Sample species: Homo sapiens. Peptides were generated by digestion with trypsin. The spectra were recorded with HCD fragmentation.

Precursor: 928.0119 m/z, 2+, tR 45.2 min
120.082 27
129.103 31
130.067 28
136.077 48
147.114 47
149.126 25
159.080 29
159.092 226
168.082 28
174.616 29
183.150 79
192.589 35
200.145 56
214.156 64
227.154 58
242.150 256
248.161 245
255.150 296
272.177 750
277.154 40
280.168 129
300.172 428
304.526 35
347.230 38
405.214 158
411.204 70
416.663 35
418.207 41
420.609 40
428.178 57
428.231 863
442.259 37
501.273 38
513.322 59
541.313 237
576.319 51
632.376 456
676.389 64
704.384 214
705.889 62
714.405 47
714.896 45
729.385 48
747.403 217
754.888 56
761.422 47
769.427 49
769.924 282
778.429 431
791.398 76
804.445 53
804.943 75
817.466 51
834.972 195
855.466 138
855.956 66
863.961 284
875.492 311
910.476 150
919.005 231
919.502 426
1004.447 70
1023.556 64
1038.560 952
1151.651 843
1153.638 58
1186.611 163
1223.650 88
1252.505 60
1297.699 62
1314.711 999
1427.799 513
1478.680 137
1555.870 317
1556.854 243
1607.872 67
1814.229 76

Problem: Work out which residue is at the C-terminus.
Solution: Lysine (K)

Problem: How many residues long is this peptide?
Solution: Number of residues: 14.

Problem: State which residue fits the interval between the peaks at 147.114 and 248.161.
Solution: The gap amounts to 101.047; the matching residue is threonine (T) at residue mass 101.048.

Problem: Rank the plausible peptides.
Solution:
1. WLQLYIYKDREVTK | almost certain, 99%

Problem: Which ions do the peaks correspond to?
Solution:
147.114 → y1
248.161 → y2
347.230 → y3
632.376 → y5
747.403 → y6
875.492 → y7
1038.560 → y8
1151.651 → y9
576.319 → y9 2+
1314.711 → y10
1427.799 → y11
714.405 → y11 2+
1555.870 → y12
778.429 → y12 2+
834.972 → y13 2+
300.172 → b2
428.231 → b3
541.313 → b4
704.384 → b5
817.466 → b6
1223.650 → b9
1607.872 → b12
804.445 → b12 2+
129.103 → y1-H2O
729.385 → y6-H2O
1297.699 → y10-NH3
705.889 → y11-NH3 2+
769.427 → y12-H2O 2+
769.924 → y12-NH3 2+
411.204 → b3-NH3
272.177 → a2
513.322 → a4
676.389 → a5
919.005 → p-H2O 2+
919.502 → p-NH3 2+
214.156 → internal LQ-CO
242.150 → internal LQ
277.154 → internal LY
405.214 → internal QLY
136.077 → Imm-Y
159.092 → Imm-W
804.943 → b12 2+ isotope

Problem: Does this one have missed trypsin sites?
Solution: Yes; the enzyme missed 2, after K8 and R10.